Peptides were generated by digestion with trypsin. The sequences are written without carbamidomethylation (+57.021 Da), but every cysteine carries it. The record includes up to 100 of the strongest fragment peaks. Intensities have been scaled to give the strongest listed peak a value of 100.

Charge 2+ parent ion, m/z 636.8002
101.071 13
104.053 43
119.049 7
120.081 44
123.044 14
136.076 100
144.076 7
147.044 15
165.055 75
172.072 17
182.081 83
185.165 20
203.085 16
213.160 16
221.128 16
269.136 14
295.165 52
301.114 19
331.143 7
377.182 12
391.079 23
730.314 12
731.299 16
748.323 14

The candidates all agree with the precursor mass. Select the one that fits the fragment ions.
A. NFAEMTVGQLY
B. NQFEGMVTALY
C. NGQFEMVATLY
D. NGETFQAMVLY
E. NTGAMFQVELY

D - NGETFQAMVLY.

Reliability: high
Interpreted peaks:
* 182.081 = y1 +Y
* 295.165 = y2 +L
* 172.072 = b2 +NG
* 301.114 = b3 +E
* 748.323 = b7
* 730.314 = b7-H2O
* 731.299 = b7-NH3
* 144.076 = a2
* 185.165 = internal-VL-CO
* 203.085 = internal-AM
* 213.160 = internal-VL
* 331.143 = internal-QAM
* 377.182 = internal-TFQ
* 101.071 = imm(Q)
* 104.053 = imm(M)
* 120.081 = imm(F)
* 136.076 = imm(Y)